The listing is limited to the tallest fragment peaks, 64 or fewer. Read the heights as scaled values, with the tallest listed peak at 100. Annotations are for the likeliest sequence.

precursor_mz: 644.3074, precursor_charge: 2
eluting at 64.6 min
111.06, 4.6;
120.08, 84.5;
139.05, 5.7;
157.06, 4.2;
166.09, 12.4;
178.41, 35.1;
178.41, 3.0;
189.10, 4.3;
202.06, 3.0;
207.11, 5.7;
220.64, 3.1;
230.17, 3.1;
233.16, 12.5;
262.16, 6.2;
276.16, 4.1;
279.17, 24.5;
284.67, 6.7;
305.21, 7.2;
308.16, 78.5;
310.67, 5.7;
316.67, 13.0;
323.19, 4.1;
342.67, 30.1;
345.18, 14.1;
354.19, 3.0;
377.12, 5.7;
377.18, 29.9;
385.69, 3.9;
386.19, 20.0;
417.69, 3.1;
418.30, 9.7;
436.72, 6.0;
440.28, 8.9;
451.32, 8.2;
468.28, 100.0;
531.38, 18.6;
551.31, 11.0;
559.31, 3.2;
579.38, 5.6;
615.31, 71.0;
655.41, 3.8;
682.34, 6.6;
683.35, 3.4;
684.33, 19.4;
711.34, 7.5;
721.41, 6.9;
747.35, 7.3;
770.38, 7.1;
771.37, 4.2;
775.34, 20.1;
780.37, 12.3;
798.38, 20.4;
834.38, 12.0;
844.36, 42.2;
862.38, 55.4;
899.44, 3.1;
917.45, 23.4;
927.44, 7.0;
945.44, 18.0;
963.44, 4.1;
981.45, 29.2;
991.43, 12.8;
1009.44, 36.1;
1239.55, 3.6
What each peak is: 468.28: b1; 120.08: immonium F; 615.31: b2; 862.38: b4; 844.36: b4-H2O; 1009.44: b5; 981.45: a5; 279.17: y2; 798.38: b4-CH4SO; 775.34: b3; 945.44: b5-CH4SO; 991.43: b5-H2O; 166.09: y1; 834.38: a4; 551.31: b2-CH4SO; 440.28: a1; 711.34: b3-CH4SO; 747.35: a3; 305.21: tag ion
Interpretation: [TMTpro]-YM[Oxidation]C[Carbamidomethyl]SFLF - 0.99
Mods: a TMTpro tag on the N-terminus, oxidation on M2 and carbamidomethylation on C3
Molecular formula: C54[13C]7H87N9[15N]2O15S2
Monoisotopic mass: 1286.6000 Da
Intensity explained: 55%
Bond coverage: 6 of 6
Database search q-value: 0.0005
From protein: Histone-lysine N-methyltransferase EZH2 (EZH2, Q15910)
Taxon: Homo sapiens
Observed mass: 1286.600 Da
Specificity: one end was not made by the enzyme

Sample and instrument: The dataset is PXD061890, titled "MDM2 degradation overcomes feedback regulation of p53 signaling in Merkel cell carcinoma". Species: Homo sapiens. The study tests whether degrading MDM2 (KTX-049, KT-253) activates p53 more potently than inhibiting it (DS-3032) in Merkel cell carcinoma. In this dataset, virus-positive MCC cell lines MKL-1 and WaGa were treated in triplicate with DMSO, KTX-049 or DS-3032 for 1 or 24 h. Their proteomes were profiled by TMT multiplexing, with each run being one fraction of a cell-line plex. For digestion, trypsin was used. Acquisition details: instrument Orbitrap Fusion Lumos, fragmentation HCD.